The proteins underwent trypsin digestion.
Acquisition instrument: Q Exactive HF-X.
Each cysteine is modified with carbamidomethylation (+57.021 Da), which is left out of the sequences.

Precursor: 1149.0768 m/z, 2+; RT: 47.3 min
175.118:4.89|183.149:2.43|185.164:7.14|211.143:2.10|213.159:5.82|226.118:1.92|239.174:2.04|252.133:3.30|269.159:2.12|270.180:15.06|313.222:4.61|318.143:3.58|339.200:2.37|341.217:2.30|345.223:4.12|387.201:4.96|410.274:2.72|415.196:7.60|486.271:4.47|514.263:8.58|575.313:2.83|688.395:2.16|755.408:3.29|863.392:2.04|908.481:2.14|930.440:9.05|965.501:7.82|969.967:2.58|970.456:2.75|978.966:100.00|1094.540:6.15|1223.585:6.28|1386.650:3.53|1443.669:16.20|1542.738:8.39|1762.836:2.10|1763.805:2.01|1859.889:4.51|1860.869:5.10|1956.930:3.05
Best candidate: LVGAPPGYVGYEEGGYLTEAVR
Conf.: almost certain, 99%
Elemental formula: C105H157N25O33; Calculated mass: 2296.1376 Da; Error: +0.6 ppm; Cleavages seen: 16 of 21; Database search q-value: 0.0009; Observed mass: 2296.139 Da
Annotated peaks:
175.118:4.89 [y1]|183.149:2.43 [none]|185.164:7.14 [a2]|211.143:2.10 [none]|213.159:5.82 [b2]|226.118:1.92 [internal GAP]|239.174:2.04 [none]|252.133:3.30 [internal PPG]|269.159:2.12 [none]|270.180:15.06 [b3]|313.222:4.61 [a4]|318.143:3.58 [internal PGY]|339.200:2.37 [none]|341.217:2.30 [b4]|345.223:4.12 [y3]|387.201:4.96 [none]|410.274:2.72 [none]|415.196:7.60 [internal PPGY]|486.271:4.47 [none]|514.263:8.58 [internal PPGYV]|575.313:2.83 [y5]|688.395:2.16 [y6]|755.408:3.29 [b8]|863.392:2.04 [none]|908.481:2.14 [y8]|930.440:9.05 [y17 2+]|965.501:7.82 [y9]|969.967:2.58 [y18-H2O 2+]|970.456:2.75 [y18-NH3 2+]|978.966:100.00 [y18 2+]|1094.540:6.15 [y10]|1223.585:6.28 [y11]|1386.650:3.53 [y12]|1443.669:16.20 [y13]|1542.738:8.39 [y14]|1762.836:2.10 [y16]|1763.805:2.01 [none]|1859.889:4.51 [y17]|1860.869:5.10 [none]|1956.930:3.05 [y18]